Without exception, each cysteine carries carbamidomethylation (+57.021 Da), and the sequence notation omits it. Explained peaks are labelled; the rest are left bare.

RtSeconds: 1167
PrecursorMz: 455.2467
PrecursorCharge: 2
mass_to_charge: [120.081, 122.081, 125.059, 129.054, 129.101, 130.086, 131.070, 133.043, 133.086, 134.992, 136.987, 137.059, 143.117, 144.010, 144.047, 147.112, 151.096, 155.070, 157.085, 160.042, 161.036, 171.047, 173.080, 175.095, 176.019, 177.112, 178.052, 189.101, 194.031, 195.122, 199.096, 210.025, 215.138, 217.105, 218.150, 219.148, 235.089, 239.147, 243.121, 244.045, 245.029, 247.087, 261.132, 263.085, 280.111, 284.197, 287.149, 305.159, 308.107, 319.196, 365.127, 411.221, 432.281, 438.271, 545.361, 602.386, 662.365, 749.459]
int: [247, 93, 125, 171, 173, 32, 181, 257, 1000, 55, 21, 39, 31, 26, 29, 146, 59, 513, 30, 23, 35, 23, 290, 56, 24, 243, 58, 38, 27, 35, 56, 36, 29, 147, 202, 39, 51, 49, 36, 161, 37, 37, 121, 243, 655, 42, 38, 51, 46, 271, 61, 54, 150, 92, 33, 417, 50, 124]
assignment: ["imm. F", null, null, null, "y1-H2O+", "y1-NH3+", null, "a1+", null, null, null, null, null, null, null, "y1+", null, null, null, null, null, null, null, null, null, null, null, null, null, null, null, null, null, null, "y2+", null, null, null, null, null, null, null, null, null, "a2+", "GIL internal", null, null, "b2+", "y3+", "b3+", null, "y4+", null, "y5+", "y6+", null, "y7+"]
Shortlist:
1) CFGILTAK [99%]
PTMs: only the fixed ones | Chemical formula: C41H68N10O11S | Error: -0.1 ppm | Explained intensity: 39% | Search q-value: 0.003 | Source protein: Endoribonuclease Dicer (Dicer1, Q8R418) | Position in protein: 801-808 | Neutral mass: 908.479 Da | Residues the ladder does not order: none

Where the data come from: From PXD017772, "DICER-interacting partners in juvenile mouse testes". This one is from Mus musculus. Sample details: material: testis lysate; time: 17-18 days postpartum; treatment: anti-DICER immunoprecipitation; extract: immunoprecipitate, on-bead trypsin digest. Protease: trypsin. MS instrument: Q Exactive HF-X | fragmentation: HCD.